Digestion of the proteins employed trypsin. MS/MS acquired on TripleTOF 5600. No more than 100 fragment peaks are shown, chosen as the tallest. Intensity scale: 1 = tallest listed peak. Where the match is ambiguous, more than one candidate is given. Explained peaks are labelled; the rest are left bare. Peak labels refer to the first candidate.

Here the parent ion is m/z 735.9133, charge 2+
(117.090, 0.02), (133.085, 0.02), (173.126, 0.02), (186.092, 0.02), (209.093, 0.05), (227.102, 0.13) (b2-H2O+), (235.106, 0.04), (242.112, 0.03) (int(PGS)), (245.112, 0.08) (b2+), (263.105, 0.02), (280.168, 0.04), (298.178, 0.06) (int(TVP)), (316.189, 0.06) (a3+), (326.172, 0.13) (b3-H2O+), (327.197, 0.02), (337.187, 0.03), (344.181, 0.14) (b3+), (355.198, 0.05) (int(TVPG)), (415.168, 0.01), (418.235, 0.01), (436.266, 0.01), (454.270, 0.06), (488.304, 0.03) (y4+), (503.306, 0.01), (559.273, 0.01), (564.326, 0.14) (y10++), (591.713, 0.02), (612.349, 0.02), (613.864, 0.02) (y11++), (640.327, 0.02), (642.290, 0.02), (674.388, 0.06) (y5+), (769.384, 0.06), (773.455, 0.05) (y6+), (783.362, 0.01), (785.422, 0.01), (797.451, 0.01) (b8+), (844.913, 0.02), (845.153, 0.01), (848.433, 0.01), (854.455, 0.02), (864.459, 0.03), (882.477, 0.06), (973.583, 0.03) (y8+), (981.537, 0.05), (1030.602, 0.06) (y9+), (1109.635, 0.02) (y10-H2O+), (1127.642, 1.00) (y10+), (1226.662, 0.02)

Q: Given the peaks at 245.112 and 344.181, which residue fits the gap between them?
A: The spacing of 99.069 matches valine (V), whose residue mass is 99.068.

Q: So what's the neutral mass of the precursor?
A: From (m/z − 1.00728) × 2 we get 1469.812 Da.

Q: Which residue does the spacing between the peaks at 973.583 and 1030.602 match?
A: The distance between the peaks is 57.019, which fits the residue mass of glycine (G), 57.021.

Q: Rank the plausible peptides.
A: (+42.01)-TTVPGSLVWELVK (prob. 0.99)

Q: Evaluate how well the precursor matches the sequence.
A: The m/z should be 735.9138 in theory, so the error is -0.6 ppm.

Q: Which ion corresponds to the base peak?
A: For m/z 1127.642, the assignment is y10+: the last 10 residues (PGSLVWELVK), charge 1+.

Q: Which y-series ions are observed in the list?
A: y4, y5, y6, y8, y9, y10 and y11.